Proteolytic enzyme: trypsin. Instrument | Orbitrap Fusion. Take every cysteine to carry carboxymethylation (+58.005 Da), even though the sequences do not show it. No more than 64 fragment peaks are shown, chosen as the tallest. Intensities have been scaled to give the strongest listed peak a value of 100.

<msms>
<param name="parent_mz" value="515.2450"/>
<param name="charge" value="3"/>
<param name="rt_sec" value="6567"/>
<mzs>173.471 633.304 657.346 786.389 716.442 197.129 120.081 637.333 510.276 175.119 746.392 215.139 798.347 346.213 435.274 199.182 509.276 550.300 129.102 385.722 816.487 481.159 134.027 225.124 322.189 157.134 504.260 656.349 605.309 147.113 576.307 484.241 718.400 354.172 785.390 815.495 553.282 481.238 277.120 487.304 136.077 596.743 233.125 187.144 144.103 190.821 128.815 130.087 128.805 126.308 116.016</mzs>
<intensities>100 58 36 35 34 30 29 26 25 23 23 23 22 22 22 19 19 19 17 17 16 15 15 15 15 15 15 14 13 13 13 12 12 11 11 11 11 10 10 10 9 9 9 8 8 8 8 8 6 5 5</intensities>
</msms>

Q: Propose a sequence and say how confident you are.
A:
1. ARFEELCSDLFR (prob. 99%)

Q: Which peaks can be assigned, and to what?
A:
m/z 120.08: imm F
m/z 175.12: y1
m/z 322.19: y2
m/z 435.27: y3
m/z 504.26: b4
m/z 550.30: y4
m/z 605.31: a5
m/z 633.30: b5
m/z 637.33: y5
m/z 746.39: b6
m/z 798.35: y6

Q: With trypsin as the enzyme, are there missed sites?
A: 1, namely after R2.

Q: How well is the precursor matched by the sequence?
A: Calculated m/z 515.2452 implies an error of -0.3 ppm.